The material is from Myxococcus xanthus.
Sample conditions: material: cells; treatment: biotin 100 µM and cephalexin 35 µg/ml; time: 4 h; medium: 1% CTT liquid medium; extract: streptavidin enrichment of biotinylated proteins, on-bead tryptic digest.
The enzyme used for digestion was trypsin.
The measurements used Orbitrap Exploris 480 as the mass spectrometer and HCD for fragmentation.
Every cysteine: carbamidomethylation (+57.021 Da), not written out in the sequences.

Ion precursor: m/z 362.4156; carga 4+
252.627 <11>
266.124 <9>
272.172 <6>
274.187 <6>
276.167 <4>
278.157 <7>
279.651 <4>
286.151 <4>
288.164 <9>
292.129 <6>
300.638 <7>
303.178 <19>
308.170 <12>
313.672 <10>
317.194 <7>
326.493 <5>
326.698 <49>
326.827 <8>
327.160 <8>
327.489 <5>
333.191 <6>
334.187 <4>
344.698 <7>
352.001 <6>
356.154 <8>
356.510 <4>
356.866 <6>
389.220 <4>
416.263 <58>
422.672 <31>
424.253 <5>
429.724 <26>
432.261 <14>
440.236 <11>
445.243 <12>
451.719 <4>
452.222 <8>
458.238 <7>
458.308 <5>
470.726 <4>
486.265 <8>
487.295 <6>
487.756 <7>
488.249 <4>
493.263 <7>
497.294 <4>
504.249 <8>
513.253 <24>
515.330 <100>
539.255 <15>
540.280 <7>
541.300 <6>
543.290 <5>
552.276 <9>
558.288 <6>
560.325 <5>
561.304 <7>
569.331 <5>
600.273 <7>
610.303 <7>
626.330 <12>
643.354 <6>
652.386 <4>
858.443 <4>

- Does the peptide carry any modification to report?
  No.

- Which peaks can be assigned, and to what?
  252.627: b_4++
286.151: y_2-NH3
292.129: y_4-NH3++
300.638: y_4++
303.178: y_2
356.154: y_5-H2O++
389.220: b_3
422.672: y_6++
440.236: y_3
504.249: b_4
600.273: y_4

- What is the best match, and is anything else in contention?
  PKYDVDECHQR
Confidence: very high
Could also be: n/a

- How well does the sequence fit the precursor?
  The computed m/z is 362.4162; the error is therefore -1.7 ppm.

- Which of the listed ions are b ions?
  b3 and b4.

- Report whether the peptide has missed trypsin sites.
  Missed after K2; count 1.

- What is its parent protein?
  DNA-directed RNA polymerase subunit beta (rpoB, Q1D7U3), residues 82 to 92.